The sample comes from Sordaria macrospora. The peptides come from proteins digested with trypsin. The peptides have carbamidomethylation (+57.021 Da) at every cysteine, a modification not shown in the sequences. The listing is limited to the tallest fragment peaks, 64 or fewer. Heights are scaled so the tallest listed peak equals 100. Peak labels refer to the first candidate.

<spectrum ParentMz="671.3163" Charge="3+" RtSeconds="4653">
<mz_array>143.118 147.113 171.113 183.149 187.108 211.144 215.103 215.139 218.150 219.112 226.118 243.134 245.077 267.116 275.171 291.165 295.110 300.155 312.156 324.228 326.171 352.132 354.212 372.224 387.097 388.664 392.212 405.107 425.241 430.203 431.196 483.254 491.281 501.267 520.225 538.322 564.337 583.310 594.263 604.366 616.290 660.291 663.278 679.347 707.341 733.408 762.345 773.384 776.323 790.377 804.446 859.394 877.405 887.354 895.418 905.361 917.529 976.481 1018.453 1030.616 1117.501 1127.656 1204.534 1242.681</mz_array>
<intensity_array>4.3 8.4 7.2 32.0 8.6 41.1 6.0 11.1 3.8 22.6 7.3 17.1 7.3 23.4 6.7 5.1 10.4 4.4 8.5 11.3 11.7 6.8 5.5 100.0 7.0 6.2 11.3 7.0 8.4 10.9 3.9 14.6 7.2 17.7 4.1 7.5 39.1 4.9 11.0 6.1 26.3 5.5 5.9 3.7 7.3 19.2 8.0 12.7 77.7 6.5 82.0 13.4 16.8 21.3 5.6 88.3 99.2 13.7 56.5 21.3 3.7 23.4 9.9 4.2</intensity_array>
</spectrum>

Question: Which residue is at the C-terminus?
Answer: Lysine (K).

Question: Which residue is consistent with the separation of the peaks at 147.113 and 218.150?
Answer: Delta = 71.037; match: alanine (A) (residue mass 71.037).

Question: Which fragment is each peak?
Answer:
y1 +K	147.113
y2 +A	218.150
y3 +G	275.171
y4 +P	372.224
y5 +E	501.267
y6 +D	616.290
y7 +C	776.323
y7++	388.664
y8 +E	905.361
y9 +L	1018.453
y10 +V	1117.501
y11 +S	1204.534
b2 +YM	295.110
b3 +G	352.132
b5 +LE	594.263
b6 +L	707.341
b8 +TS	895.418
y4-H2O	354.212
y5-H2O	483.254
y8-H2O	887.354
b7-H2O	790.377
b8-H2O	877.405
b9-H2O	976.481
a2	267.116
a6	679.347
int GL-CO	143.118
int GL	171.113
int SV	187.108
int LT	215.139
int PGA	226.118
int LE	243.134
int DE	245.077
int GLE	300.155
int ECD-H2O	387.097
int ECD	405.107
int MGLE	431.196

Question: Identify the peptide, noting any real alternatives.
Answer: YMGLELTSVLECDEPGAK [99%]
Probably mixed in: VDPLIAELVTGSK (2+), giving b2 215.103, y3 291.165, b3 312.156, y4 392.212, b4 425.241, y5 491.281, b5 538.322, y6 604.366, y7 733.408, y8 804.446, y9 917.529, y10 1030.616